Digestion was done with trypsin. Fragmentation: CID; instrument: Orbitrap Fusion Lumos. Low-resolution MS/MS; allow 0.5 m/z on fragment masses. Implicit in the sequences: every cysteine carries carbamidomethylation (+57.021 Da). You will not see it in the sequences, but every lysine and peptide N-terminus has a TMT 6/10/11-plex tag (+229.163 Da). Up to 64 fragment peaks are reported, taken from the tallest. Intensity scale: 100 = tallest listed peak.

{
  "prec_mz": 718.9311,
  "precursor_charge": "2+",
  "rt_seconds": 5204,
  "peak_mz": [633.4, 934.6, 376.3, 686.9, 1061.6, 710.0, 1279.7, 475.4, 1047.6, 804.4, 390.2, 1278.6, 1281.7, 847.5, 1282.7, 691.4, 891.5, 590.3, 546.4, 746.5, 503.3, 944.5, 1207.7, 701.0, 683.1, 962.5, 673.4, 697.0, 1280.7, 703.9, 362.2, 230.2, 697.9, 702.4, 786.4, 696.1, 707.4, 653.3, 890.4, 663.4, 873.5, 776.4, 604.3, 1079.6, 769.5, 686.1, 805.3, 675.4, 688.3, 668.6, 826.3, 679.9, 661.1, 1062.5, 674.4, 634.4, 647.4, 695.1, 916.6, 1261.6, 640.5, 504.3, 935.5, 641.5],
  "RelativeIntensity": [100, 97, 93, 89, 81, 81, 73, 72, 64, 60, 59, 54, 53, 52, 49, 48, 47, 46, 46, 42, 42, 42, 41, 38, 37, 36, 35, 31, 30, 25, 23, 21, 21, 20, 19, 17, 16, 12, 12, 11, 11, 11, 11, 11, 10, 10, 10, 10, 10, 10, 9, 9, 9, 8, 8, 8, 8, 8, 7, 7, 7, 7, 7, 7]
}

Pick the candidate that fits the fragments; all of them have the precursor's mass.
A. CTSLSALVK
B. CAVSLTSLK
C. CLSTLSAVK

Candidate C.

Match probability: 0.99
What each peak is: 376.3 = y1, 475.4 = y2, 546.4 = y3, 633.4 = y4, 746.5 = y5, 847.5 = y6, 934.6 = y7, 1047.6 = y8, 390.2 = b1, 503.3 = b2, 590.3 = b3, 691.4 = b4, 804.4 = b5, 891.5 = b6, 962.5 = b7, 1061.6 = b8, 916.6 = y7-H2O, 786.4 = b5-H2O, 873.5 = b6-H2O, 944.5 = b7-H2O, 362.2 = a1, 776.4 = a5, 710.0 = precursor-H2O++, 504.3 = b2 isotope, 634.4 = y4 isotope, 805.3 = b5 isotope, 935.5 = y7 isotope, 1062.5 = b8 isotope